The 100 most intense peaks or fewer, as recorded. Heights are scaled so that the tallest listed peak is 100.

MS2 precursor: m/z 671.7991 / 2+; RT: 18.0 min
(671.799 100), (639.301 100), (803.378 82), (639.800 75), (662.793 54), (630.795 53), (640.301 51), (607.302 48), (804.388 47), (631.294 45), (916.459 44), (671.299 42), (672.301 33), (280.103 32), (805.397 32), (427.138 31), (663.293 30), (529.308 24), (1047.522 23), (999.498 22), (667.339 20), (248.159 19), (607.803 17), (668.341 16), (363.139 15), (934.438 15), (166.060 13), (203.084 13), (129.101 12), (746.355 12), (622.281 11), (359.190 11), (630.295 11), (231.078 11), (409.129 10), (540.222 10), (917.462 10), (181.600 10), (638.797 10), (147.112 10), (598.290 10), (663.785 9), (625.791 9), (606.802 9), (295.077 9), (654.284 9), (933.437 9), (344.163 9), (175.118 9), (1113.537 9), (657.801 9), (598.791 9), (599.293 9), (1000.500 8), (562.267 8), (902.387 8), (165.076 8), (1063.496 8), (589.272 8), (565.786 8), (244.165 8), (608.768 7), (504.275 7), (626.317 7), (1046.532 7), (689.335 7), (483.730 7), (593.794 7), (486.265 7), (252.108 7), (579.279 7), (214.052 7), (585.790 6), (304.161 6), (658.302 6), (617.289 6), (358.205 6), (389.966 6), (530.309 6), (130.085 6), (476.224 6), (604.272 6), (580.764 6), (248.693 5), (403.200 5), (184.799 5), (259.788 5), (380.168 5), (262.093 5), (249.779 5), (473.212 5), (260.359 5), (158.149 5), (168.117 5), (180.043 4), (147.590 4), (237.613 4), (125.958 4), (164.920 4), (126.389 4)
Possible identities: {"[Formyl]-HNM[Oxidation]LGGC[Carbamidomethyl]PKER": 0.90}
Chemical formula: C53H87N19O18S2; Monoisotopic mass: 1341.5918 Da; Precursor mass error: -6.1 ppm; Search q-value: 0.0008
Marked peaks: {"166.06": "b1", "175.12": "y1", "252.11": "a2", "262.09": "b2-H2O", "280.10": "b2", "304.16": "y2", "363.14": "b3-CH4SO", "409.13": "b3-H2O", "427.14": "b3", "476.22": "b4-CH4SO", "529.31": "y4", "530.31": "y4 13C", "540.22": "b4", "580.76": "y10-NH3²⁺", "589.27": "y10²⁺", "639.80": "precursor-CH4SO²⁺", "640.30": "precursor-CH4SO²⁺ 13C", "662.79": "precursor-H2O²⁺", "663.29": "precursor-H2O²⁺ 13C", "671.80": "precursor²⁺", "672.30": "precursor²⁺ 13C", "689.34": "y5", "746.36": "y6", "803.38": "y7", "804.39": "y7 13C", "805.40": "y7 13C2", "916.46": "y8", "917.46": "y8 13C", "999.50": "y9-CH4SO", "1000.50": "y9-CH4SO 13C", "1063.50": "y9", "1113.54": "y10-CH4SO"}

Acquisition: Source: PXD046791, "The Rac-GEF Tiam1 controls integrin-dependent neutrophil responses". Sample organism: Mus musculus. Sample conditions: material: neutrophils; treatment: fMLP; bait GST-Rac1-G15A; extract: GST-Rac1-G15A pull-down, high-pH reversed-phase fractions. The protease here was trypsin. Mass spectrometer Orbitrap Fusion Lumos, fragmentation HCD.